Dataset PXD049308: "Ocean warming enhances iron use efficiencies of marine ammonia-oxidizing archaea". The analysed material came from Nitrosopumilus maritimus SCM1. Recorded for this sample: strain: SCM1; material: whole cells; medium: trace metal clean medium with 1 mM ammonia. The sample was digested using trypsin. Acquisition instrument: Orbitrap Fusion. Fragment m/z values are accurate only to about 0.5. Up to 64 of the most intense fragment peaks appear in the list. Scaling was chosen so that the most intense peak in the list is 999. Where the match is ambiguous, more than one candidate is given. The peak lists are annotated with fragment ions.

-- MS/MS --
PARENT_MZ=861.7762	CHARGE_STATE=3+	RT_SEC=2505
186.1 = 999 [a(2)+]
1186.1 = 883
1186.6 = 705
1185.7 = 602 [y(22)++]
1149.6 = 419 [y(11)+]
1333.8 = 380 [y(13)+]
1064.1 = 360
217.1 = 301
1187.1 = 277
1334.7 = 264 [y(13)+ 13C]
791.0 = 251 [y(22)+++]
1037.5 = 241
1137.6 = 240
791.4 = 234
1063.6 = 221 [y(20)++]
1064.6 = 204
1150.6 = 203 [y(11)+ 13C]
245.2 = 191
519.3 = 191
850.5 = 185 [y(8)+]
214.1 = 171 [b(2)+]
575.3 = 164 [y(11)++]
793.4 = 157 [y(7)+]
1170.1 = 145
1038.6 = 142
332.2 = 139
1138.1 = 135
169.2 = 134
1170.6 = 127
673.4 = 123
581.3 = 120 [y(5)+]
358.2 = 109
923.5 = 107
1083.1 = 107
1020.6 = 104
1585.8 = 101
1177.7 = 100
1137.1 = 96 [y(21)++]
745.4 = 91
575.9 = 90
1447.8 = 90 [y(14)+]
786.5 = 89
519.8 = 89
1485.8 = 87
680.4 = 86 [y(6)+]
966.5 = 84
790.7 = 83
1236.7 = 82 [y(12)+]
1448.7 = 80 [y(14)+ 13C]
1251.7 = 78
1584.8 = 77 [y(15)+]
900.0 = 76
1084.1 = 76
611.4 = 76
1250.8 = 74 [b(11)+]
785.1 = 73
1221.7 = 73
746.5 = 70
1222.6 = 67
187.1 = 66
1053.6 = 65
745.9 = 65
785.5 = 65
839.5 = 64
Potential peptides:
1) NVPFSLEVIHNPSPSDGIVSFAEK, 0.90
Chemical formula: C117H179N29O37
Precursor mass error: +2.0 ppm
Backbone bonds with an ion: 12 of 23
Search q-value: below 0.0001
From protein: UspA domain protein (Nmar_1274, A9A1J1)
Taxon: Nitrosopumilus maritimus
Observed mass: 2582.307 Da
Order not shown by the fragments: N1-V2, S5-I9, P14-D16, S20-K24